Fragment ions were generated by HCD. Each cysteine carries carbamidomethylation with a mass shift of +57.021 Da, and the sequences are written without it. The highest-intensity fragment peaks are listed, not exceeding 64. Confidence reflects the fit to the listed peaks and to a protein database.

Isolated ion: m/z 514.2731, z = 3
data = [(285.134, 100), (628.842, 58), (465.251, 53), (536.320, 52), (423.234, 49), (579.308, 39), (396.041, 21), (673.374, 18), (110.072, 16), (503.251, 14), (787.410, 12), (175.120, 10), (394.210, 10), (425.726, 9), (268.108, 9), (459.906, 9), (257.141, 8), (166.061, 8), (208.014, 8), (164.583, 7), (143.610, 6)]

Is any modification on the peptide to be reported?
Modifications to report: none.

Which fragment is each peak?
{"285.134": "b2", "628.842": "y11^2+", "465.251": "y12^3+", "536.320": "y4", "423.234": "y3", "579.308": "y10^2+", "673.374": "y5", "110.072": "imm H", "503.251": "b9^2+", "787.410": "y6", "175.120": "y1", "394.210": "y6^2+", "257.141": "a2"}

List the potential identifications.
FHVEGALNHIFTR 0.99